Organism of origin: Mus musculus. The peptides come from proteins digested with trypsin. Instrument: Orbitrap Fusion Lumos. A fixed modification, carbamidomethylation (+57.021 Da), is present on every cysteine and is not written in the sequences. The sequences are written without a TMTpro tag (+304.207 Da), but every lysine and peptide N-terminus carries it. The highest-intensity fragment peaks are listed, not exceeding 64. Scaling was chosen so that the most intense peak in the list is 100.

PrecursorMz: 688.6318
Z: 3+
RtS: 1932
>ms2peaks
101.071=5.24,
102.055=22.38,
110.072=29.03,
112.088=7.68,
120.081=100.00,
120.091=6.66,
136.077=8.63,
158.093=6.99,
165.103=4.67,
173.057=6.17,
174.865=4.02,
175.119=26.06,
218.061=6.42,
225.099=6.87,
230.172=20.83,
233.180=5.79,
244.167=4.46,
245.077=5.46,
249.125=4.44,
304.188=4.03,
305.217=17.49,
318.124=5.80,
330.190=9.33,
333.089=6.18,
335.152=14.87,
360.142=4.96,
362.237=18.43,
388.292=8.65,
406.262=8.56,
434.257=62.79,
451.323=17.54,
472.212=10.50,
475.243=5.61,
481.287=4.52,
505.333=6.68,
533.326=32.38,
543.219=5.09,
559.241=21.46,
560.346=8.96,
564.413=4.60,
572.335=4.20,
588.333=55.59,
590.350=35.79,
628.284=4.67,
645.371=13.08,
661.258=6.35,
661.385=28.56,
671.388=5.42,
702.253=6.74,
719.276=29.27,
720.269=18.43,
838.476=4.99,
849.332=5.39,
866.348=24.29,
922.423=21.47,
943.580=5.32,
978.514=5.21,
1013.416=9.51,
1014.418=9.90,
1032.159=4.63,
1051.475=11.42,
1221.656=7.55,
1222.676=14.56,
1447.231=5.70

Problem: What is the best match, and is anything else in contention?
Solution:
* EVGCGDEFFCSHCR, confident

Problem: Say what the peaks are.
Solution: 175.119 y1; 335.152 y2; 472.212 y3; 559.241 y4; 719.276 y5; 360.142 y5^2; 866.348 y6; 1013.416 y7; 434.257 b1; 533.326 b2; 590.350 b3; 922.423 b6; 1051.475 b7; 158.093 y1-NH3; 318.124 y2-NH3; 702.253 y5-NH3; 849.332 y6-NH3; 572.335 b3-H2O; 406.262 a1; 505.333 a2; 173.057 internal-GD; 218.061 internal-GC; 225.099 internal-SH; 245.077 internal-DE; 333.089 internal-CGD; 102.055 imm E; 110.072 imm H; 112.088 imm R-NH3; 120.081 imm F; 305.217 intact tag; 1014.418 y7 isotope

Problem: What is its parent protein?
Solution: Iron-sulfur cluster co-chaperone protein HscB (Hscb, A0A0R4J0T0), residues 48 to 61.

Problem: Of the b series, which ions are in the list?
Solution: b1, b2, b3, b6 and b7.

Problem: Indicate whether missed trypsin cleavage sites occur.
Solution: No.